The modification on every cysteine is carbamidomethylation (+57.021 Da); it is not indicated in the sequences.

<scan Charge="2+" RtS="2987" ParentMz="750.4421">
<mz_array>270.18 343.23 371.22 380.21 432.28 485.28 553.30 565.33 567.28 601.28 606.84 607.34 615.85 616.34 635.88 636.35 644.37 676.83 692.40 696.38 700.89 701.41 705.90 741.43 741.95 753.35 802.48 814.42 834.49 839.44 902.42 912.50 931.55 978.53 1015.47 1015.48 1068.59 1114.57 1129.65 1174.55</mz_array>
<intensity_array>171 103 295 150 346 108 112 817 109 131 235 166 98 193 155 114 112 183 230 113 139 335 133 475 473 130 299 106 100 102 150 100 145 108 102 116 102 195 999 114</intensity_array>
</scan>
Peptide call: VLGTPTEGSLLTLAK (confidence 0.90)
Modified residues: none
Elemental formula: C67H118N16O22
Mass error: +6.0 ppm
Bond coverage: 6 of 14
Taxon: Candidatus Lokiarchaeum
Precursor neutral mass: 1498.870 Da
Order not fixed by the main ion series: P5-T6, E7-L11, T12-K15
Interpreted peaks: 270.18 [b3]; 343.23 [a4]; 371.22 [b4]; 432.28 [y4]; 565.33 [y11++]; 606.84 [y12-H2O++]; 607.34 [y12-NH3++]; 615.85 [y12++]; 644.37 [y13++]; 700.89 [y14++]; 741.43 [parent-H2O++]; 931.55 [y9]; 1068.59 [b11]; 1129.65 [y11]

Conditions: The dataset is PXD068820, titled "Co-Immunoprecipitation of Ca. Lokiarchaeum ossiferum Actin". Organism of origin: Candidatus Lokiarchaeum ossiferum. Conditions of this sample: material: formaldehyde-crosslinked cell lysate; treatment: anti-Lokiactin antibody pull-down; extract: immunoprecipitation, on-bead digest. The protease here was trypsin. The measurements were made on timsTOF HT.